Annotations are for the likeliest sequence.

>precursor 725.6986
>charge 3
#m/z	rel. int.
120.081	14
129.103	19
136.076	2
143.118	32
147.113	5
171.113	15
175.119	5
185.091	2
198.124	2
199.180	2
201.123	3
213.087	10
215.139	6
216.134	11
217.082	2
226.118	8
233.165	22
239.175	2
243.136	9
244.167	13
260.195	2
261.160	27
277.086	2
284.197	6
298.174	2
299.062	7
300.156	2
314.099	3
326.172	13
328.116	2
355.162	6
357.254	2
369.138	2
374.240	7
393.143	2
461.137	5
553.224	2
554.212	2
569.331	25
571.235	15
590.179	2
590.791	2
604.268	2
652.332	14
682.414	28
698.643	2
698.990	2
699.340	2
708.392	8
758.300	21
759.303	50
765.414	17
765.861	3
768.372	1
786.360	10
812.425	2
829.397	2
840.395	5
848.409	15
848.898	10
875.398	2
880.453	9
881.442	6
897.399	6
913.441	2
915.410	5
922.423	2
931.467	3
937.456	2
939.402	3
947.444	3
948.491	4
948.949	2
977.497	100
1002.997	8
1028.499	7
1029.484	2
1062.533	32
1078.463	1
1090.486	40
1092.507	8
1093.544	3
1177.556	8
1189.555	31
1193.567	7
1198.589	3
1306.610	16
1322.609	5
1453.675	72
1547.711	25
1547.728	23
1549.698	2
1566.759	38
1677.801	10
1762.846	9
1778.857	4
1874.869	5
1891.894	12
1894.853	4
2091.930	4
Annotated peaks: y1 +K (147.11); y2 +L (260.20); y3 +N (374.24); y5 +YD (652.33); y6 +L (765.41); y8 +PD (977.50); y9 +D (1092.51); y10 +T (1193.57); y11 +E (1322.61); y13 +PQ (1547.73); y15 +SK (1762.85); y16 +E (1891.89); y17++ +L (1003.00); b2 +GL (171.11); b3 +L (284.20); b11 (1198.59); y1-H2O (129.10); y13-NH3++ (765.86); y14-H2O++ (829.40); y16-NH3 (1874.87); y16-H2O++ (937.46); b7-NH3 (708.39); b11-H2O++ (590.79); a2 (143.12); int. PDL (326.17); int. DPD (328.12); int. PQE (355.16); int. YDN (393.14); int. PQETD (571.24); immonium Y (136.08)
Peptide: GLLESKPQETDPDLYDNLK
Confidence: 0.99
Calculated monoisotopic mass: 2174.0743 Da
Intensity explained: 34%
From protein: Uncharacterized protein LOC113497753 (LOC113497753, A0A7E5VY40)
Organism: Trichoplusia ni
Neutral mass: 2174.074 Da
Residues whose order the peaks leave open: G1-L2, S5-K6, P7-Q8, P12-D13, Y15-D16

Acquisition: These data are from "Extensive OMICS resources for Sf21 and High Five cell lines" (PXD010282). The study's record names Spodoptera frugiperda and Trichoplusia ni. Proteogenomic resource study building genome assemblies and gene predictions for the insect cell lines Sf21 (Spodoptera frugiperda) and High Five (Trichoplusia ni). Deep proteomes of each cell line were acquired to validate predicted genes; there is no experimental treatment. Sample conditions: strain: High Five; material: cells; extract: tryptic peptides, high pH reversed-phase prefractionated; method: MaxQuant Andromeda peak list, HCD FTMS. Protease used: trypsin. Fragment m/z values are singly charged equivalents where a charge could be assigned, and as recorded otherwise.